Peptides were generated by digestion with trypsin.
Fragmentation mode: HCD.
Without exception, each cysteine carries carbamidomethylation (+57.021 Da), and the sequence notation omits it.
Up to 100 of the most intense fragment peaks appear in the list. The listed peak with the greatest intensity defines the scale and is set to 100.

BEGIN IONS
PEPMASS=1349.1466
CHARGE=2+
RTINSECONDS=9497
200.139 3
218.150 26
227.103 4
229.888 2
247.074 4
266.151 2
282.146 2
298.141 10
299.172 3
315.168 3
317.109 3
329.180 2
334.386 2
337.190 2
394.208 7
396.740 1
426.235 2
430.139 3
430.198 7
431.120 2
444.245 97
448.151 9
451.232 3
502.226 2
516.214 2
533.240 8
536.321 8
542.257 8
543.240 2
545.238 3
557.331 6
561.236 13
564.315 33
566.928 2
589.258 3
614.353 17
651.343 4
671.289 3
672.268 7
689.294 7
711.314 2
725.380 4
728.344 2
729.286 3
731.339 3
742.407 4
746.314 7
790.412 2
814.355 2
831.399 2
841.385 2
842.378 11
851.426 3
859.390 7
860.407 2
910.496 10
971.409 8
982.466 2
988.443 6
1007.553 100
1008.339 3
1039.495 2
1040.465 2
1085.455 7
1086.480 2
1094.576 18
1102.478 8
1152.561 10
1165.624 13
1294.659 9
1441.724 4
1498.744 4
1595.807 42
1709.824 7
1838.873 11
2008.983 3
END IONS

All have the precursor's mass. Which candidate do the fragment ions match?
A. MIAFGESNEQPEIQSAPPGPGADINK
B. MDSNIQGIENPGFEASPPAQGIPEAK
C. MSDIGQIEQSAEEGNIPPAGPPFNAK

B. The matched b and y ions number 0 for A, 24 for B and 1 for C.

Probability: 99%
Matched peaks: y2-H2O (200.139) | y2 (218.150) | internal PE (227.103) | b2 (247.074) | internal PPA (266.151) | internal SPP (282.146) | internal PEA (298.141) | internal IQG (299.172) | internal SNI (315.168) | internal DSN (317.109) | y3-H2O (329.180) | internal PPAQ (394.208) | y4-H2O (426.235) | b4-H2O (430.139) | b4-NH3 (431.120) | y4 (444.245) | b4 (448.151) | internal PPAQG (451.232) | internal PGFEA (502.226) | a5 (533.240) | y5 (557.331) | b5 (561.236) | internal PPAQGI (564.315) | internal PGFEAS (589.258) | y6 (614.353) | b6-H2O (671.289) | b6-NH3 (672.268) | b6 (689.294) | y7-NH3 (725.380) | b7-NH3 (729.286) | y7 (742.407) | b7 (746.314) | a8 (831.399) | b8-H2O (841.385) | b8-NH3 (842.378) | b8 (859.390) | y9 (910.496) | b9-NH3 (971.409) | b9 (988.443) | y10 (1007.553) | b10-NH3 (1085.455) | y11 (1094.576) | b10 (1102.478) | y12 (1165.624) | y13 (1294.659) | y14 (1441.724) | y15 (1498.744) | y16 (1595.807) | y17 (1709.824) | y18 (1838.873) | y20 (2008.983)